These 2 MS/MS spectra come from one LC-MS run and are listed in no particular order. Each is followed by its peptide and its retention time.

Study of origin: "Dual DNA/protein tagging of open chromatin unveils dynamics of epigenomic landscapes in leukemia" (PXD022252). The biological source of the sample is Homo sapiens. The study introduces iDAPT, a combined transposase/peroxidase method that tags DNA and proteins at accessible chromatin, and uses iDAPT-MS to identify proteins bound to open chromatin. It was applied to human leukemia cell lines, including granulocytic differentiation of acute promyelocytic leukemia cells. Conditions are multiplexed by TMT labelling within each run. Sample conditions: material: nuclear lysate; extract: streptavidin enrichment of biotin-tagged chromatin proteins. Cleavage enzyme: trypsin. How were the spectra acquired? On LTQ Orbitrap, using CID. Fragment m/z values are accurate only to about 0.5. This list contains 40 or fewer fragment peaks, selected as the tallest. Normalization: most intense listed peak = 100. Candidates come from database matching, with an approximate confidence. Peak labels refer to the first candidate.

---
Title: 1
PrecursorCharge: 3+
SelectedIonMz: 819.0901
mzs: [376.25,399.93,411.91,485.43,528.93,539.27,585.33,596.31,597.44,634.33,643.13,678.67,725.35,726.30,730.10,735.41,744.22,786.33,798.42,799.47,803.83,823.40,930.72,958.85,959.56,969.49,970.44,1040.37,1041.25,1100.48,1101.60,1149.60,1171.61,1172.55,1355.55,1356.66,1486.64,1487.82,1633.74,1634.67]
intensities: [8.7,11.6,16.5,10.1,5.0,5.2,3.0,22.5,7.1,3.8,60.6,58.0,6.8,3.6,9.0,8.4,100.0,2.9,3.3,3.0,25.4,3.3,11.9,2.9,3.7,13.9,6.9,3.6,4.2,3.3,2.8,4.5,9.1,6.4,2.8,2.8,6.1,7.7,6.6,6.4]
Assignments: 376.25: y1; 399.93: b5²⁺; 411.91: y5²⁺; 485.43: y6²⁺; 528.93: b7²⁺; 539.27: y2; 585.33: b8²⁺; 596.31: y3 or b3; 643.13: b9²⁺; 678.67: b10²⁺; 725.35: y4; 726.30: y4+i; 744.22: b11²⁺; 798.42: b5; 930.72: y14²⁺ or b14²⁺; 958.85: b15²⁺; 969.49: y6; 970.44: y6+i; 1040.37: b16²⁺; 1100.48: y7; 1101.60: y7+i; 1171.61: y8; 1172.55: y8+i; 1355.55: b10; 1356.66: b10+i; 1486.64: b11; 1633.74: b12; 1634.67: b12+i
Potential peptides: {"(tmt)-RPLSDEELDAMFPEGYK(tmt)": "near certain"}
Elution time: 62.8 minutes

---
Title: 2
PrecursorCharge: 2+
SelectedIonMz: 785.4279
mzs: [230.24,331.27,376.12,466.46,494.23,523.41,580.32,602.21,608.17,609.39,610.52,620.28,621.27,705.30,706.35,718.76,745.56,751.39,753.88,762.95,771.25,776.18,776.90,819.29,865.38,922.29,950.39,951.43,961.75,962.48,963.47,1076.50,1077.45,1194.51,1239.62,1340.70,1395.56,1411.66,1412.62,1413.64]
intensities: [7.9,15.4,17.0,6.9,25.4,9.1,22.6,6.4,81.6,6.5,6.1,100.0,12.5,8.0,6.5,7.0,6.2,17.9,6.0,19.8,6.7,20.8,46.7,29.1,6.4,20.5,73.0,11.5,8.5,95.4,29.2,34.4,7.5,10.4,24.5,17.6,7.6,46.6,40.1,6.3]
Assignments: 331.27: b1; 376.12: y1; 494.23: b2; 523.41: y2; 580.32: a3; 602.21: y3-H2O; 608.17: b3; 620.28: y3; 621.27: y3+i; 705.30: b4; 751.39: y4; 776.18: p-H2O²⁺; 819.29: b5; 865.38: y5; 950.39: b6; 951.43: b6+i; 962.48: y6; 963.47: y6+i; 1076.50: y7; 1077.45: y7+i; 1194.51: b8; 1239.62: y8
Potential peptides: {"(tmt)-TYNPNMPFK(tmt)": "near certain"}
Elution time: 35.4 minutes